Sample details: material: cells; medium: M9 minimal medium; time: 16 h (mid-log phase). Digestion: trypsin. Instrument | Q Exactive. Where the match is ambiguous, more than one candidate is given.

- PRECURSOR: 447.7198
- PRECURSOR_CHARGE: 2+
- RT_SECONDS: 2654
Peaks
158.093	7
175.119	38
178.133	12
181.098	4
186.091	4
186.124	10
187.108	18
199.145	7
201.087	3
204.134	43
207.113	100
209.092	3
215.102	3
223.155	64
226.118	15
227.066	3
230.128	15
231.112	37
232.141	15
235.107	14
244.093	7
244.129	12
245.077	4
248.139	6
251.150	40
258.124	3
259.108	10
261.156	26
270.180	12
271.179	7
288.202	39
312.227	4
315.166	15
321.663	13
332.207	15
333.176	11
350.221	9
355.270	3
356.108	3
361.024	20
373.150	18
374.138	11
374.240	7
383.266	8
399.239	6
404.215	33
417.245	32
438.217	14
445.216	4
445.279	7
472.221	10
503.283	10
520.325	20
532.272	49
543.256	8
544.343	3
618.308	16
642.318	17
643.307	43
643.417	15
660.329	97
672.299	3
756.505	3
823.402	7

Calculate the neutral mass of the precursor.
893.425 Da [(m/z − 1.00728) × 2].

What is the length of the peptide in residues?
It has 7 residues.

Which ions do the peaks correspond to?
y1 +R at 175.119, y2 +L at 288.202, y3 +E at 417.245, y4 +D at 532.272, y5 +Q at 660.329, b2 +AY at 235.107, y1-NH3 at 158.093, y2-NH3 at 271.179, y3-H2O at 399.239, y4-NH3^2+ at 258.124, y5-H2O at 642.318, y5-NH3 at 643.307, y5-H2O^2+ at 321.663, a2 at 207.113, internal DE-H2O at 227.066, internal QD at 244.093, internal DE at 245.077

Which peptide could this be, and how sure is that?
1) AYQDELR: 0.99